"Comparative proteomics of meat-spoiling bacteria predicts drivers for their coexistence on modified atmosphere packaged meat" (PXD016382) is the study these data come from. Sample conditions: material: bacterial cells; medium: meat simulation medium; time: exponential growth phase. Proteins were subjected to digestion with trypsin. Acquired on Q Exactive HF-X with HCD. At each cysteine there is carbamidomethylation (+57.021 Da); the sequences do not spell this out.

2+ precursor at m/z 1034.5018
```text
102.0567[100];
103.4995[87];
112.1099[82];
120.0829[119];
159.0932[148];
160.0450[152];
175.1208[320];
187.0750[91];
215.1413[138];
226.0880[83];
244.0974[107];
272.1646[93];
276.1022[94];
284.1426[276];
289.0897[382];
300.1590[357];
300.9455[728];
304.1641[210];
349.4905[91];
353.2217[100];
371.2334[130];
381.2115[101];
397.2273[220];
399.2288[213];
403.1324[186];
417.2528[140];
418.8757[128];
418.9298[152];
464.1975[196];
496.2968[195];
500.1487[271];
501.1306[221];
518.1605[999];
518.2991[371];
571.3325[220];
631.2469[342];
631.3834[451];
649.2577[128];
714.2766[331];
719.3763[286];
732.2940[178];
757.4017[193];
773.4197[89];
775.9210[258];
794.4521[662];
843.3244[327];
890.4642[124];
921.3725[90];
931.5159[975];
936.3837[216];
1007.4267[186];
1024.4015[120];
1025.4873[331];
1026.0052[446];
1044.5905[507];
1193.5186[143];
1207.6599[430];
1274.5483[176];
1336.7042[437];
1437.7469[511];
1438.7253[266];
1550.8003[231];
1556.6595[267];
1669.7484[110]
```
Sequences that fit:
- [+27.9949]-MENDLTEYLHYLTIER, 0.80
- another sequence or form, 0.20
Measured neutral mass: 2066.989 Da
Assignments:
102.0567 imm E
160.0450 b1
175.1208 y1
215.1413 int. LT
244.0974 int. EN
289.0897 b2
304.1641 y2
403.1324 b3
417.2528 y3
500.1487 b4-H2O
501.1306 b4-NH3
518.1605 b4
518.2991 y4
631.2469 b5
631.3834 y5
714.2766 b6-H2O
719.3763 y11++
732.2940 b6
775.9210 y12++
794.4521 y6
843.3244 b7-H2O
890.4642 y14++
931.5159 y7
1024.4015 b8
1025.4873 prec-H2O++
1044.5905 y8
1207.6599 y9
1274.5483 b10
1336.7042 y10
1437.7469 y11